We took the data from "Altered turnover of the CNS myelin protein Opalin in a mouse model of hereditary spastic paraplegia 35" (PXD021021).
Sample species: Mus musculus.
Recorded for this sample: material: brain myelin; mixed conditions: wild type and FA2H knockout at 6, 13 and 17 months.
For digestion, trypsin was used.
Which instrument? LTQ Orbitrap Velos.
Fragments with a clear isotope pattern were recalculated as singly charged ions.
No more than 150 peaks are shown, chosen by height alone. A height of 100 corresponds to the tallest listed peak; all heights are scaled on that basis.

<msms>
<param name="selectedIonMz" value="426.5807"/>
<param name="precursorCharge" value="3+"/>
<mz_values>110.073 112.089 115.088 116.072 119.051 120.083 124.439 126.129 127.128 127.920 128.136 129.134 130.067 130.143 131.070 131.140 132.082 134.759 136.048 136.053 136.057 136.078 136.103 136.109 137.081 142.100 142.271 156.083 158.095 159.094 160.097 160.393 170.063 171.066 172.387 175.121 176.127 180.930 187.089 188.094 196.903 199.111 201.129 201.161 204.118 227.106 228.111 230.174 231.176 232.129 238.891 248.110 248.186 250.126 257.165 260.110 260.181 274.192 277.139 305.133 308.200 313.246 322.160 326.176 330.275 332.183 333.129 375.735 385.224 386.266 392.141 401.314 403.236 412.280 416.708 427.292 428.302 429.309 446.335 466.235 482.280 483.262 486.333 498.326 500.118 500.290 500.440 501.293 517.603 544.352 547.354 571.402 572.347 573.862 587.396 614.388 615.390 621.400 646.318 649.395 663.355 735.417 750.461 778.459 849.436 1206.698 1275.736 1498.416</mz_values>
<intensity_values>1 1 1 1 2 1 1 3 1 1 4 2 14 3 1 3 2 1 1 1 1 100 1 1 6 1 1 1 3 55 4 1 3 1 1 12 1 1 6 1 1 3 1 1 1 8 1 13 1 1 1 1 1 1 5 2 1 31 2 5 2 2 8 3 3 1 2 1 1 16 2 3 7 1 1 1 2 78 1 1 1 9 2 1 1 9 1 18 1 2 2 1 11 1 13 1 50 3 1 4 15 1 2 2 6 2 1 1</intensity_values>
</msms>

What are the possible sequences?
  AK(tmt)WYPEVR [90%]

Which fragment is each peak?
ion	m/z
immonium R-NH3	112.09
reporter ion	126.13
reporter ion	127.13
reporter ion	128.14
reporter ion	129.13
reporter ion	130.14
reporter ion	131.14
immonium Y	136.08
immonium Y iso1	137.08
y(1)-NH3	158.10
immonium W	159.09
immonium W iso1	160.10
y(1)	175.12
y(1) iso1	176.13
internal PE-CO	199.11
internal PE	227.11
internal PE iso1	228.11
whole tag	230.17
whole tag iso1	231.18
y(2)-NH3	257.17
y(2)	274.19
b(3)++	308.20
internal PEV	326.18
y(5)++	332.18
y(3)-H2O	385.22
a(2)	401.31
y(3)	403.24
b(2)-NH3	412.28
y(6)-NH3++	416.71
b(2)	429.31
y(4)-H2O	482.28
y(4)-NH3	483.26
y(4)	500.29
internal K(tmt)W	544.35
a(3)	587.40
b(3)	615.39
y(5)	663.36
a(4)	750.46
b(4)	778.46
y(6)	849.44
y(7)	1206.70

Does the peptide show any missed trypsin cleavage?
1; cleavage was missed after K2.

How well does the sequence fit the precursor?
Computed m/z 426.5783, giving +5.6 ppm error.